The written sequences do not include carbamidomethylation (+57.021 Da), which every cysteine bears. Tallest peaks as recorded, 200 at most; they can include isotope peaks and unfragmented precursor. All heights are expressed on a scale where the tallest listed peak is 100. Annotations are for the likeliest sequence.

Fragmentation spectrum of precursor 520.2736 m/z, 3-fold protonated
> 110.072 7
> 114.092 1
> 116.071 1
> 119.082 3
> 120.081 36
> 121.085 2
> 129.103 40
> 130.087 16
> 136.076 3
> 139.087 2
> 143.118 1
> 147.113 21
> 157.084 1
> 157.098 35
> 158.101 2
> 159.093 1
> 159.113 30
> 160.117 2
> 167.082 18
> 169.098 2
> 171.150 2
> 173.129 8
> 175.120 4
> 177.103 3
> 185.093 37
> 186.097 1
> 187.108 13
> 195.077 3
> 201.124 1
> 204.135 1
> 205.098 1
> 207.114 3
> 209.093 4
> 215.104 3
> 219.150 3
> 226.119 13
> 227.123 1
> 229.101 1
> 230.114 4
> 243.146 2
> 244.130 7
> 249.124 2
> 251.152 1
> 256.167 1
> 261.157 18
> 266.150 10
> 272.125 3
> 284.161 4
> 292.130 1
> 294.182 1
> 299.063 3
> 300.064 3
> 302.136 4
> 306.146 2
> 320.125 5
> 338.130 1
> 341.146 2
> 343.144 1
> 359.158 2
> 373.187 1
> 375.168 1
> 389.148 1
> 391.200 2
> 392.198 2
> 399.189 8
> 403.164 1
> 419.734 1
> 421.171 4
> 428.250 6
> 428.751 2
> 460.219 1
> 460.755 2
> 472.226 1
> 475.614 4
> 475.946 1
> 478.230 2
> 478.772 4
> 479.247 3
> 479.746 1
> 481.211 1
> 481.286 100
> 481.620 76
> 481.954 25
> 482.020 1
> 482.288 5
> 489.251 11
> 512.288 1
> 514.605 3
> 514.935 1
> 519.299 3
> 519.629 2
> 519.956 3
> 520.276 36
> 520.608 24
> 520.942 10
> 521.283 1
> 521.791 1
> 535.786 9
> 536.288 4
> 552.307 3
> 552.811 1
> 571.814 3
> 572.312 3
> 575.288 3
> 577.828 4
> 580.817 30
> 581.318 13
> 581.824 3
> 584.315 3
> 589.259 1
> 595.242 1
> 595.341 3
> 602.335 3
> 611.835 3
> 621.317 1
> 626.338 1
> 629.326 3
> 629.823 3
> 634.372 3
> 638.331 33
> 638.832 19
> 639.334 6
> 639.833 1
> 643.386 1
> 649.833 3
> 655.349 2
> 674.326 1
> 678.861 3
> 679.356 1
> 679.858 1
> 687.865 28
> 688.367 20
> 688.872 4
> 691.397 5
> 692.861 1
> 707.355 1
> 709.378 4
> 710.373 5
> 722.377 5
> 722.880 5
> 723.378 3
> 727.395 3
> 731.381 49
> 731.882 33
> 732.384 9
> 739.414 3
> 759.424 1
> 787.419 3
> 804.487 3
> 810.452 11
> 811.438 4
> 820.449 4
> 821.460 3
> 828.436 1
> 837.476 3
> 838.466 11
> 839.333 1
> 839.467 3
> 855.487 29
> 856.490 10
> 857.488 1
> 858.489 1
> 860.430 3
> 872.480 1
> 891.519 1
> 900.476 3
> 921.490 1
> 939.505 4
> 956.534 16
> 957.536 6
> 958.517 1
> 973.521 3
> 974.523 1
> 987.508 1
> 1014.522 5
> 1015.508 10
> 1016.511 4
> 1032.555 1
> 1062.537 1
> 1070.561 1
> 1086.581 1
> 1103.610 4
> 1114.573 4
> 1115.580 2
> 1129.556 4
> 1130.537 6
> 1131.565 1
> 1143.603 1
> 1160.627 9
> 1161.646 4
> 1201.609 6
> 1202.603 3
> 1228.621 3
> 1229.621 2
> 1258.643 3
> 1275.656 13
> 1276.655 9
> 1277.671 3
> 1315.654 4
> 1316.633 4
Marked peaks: y(1) 147.11 | y(2) 261.16 | y(3) 392.20 | y(4) 489.25 | y(5) 602.34 | y(7) 855.49 | y(7)(2+) 428.25 | y(8) 956.53 | y(8)(2+) 478.77 | y(9) 1103.61 | y(9)(2+) 552.31 | y(10) 1160.63 | y(10)(2+) 580.82 | y(11) 1275.66 | y(11)(2+) 638.33 | y(12)(2+) 687.87 | y(13)(2+) 731.38 | b(2) 185.09 | b(3) 284.16 | b(4) 399.19 | b(9)(2+) 479.25 | b(10) 1070.56 | b(10)(2+) 535.79 | b(11)(2+) 584.32 | b(12)(2+) 649.83 | y(1)-H2O 129.10 | y(1)-NH3 130.09 | y(2)-H2O 243.15 | y(2)-NH3 244.13 | y(3)-NH3 375.17 | y(4)-NH3 472.23 | y(7)-NH3 838.47 | y(7)-NH3(2+) 419.73 | y(8)-NH3 939.51 | y(9)-NH3 1086.58 | y(10)-NH3 1143.60 | y(10)-H2O(2+) 571.81 | y(11)-H2O(2+) 629.33 | y(11)-NH3(2+) 629.82 | y(12)-H2O(2+) 678.86 | y(13)-H2O(2+) 722.38 | b(2)-H2O 167.08 | b(3)-H2O 266.15 | a(2) 157.10 | a(3) 256.17 | precursor(3+) 520.28 | int SV-CO 159.11 | int SV-H2O 169.10 | int GF-CO 177.10 | int SV 187.11 | int GF 205.10 | int VD 215.10 | int PM 229.10 | int FT 249.12 | int VDG 272.13 | int SVD 302.14 | int GFT 306.15 | int DGF 320.13 | int PMN 343.14 | int SVDG 359.16 | int DGFT 421.17 | int PRLPM 595.34 | immonium F 120.08 | immonium F 13C 121.09 | a(2) 13C 158.10 | int SV-CO 13C 160.12 | b(2) 13C 186.10 | y(7)(2+) 13C 428.75 | b(9)(2+) 13C 479.75 | precursor(3+) 13C 520.61 | precursor(3+) 13C2 520.94 | b(10)(2+) 13C 536.29 | y(9)(2+) 13C 552.81 | y(10)-H2O(2+) 13C 572.31 | y(10)(2+) 13C 581.32 | y(10)(2+) 13C2 581.82 | y(11)(2+) 13C 638.83 | y(11)(2+) 13C2 639.33 | y(11)(2+) 13C3 639.83 | y(12)(2+) 13C 688.37 | y(12)(2+) 13C2 688.87 | y(13)-H2O(2+) 13C 722.88 | y(13)-H2O(2+) 13C2 723.38 | y(13)(2+) 13C 731.88 | y(13)(2+) 13C2 732.38 | y(7)-NH3 13C 839.47 | y(7) 13C 856.49 | y(7) 13C2 857.49 | y(7) 13C3 858.49 | y(8) 13C 957.54 | y(11) 13C 1276.66
Best candidate: PSVDGFTPRLPMNK
Confidence in the match: 99%
Competing matches: none close
Modified residues: none; Chemical formula: C69H111N19O20S; Calculated mass: 1557.7973 Da; Mass error: +1.0 ppm; Cleavages seen: 12 of 13; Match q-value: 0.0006; Protein match: Carbamoyl-phosphate synthase [ammonia], mitochondrial (Cps1, Q8C196); Protein positions: 818-831; Specificity: one end was not made by the enzyme; Residues whose order the peaks leave open: P8-R9

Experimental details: The sample was sourced from Mus musculus. Sample details: material: primary hepatocytes; genotype: liver-specific Cluh knockout. The enzyme used for digestion was trypsin. Peptides were fragmented with HCD and the spectra were recorded on Q Exactive.